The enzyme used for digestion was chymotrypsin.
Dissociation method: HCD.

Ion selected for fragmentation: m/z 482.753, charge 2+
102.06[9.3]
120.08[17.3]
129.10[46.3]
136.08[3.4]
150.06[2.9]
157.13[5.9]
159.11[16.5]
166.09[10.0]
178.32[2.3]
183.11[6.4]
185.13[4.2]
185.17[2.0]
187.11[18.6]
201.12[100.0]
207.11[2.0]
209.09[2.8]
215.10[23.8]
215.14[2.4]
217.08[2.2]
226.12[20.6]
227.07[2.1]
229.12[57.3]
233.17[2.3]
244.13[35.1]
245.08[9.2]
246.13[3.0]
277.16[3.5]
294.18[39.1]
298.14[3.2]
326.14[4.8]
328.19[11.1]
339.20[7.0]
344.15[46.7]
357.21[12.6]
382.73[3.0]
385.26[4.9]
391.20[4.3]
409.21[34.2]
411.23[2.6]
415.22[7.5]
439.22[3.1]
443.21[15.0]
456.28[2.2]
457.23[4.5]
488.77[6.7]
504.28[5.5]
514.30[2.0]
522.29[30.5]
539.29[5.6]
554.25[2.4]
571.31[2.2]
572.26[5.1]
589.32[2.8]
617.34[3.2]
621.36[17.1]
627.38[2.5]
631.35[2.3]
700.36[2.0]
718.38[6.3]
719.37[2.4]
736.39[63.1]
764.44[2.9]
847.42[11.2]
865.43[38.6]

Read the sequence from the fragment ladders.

Since the precursor at m/z 482.753 has charge 2+, its neutral mass is 963.491 Da.

For the y series, read from the C-terminus and start from water plus a proton (19.018):
y1 166.09: +147.07 = F
y2 294.18: +128.09 = K
y3 409.21: +115.03 = D
y4 522.29: +113.08 = L/I
y5 621.36: +99.07 = V
y6 736.39: +115.03 = D
y7 865.43: +129.04 = E
Interval from the last y ion to the full peptide (MH+): 99.07 = V

b ladder as read from the N-terminus, with a proton (1.007) as the base:
b2 229.12: +228.11 = a gap, perhaps D + L/I, or E + V, or M + P
b3 344.15: +115.03 = D
b4 443.21: +99.06 = V

VEDVLDKF is the matched peptide, and its calculated mass is 963.491 Da. The masses do not tell L from I, so that choice is not read from the ladders.

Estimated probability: 99%
Peak assignments:
E immonium 102.06
F immonium 120.08
y1 166.09
a2 201.12
DV internal 215.10
ED-CO internal 217.08
ED-H2O internal 227.07
b2 229.12
DK internal 244.13
ED internal 245.08
y2-NH3 277.16
y2 294.18
b3-H2O 326.14
DVL internal 328.19
b3 344.15
LDK internal 357.21
y3-H2O 391.20
y3 409.21
a4 415.22
b4 443.21
VLDK internal 456.28
EDVL internal 457.23
y4-H2O 504.28
y4 522.29
y5 621.36
y6-H2O 718.38
y6 736.39
y7-H2O 847.42
y7 865.43
Likely interfering peptide: SVAITPDHLEPRL (3+), giving b2 187.11, y3 385.26, y4 514.30, y5 627.38, y6 764.44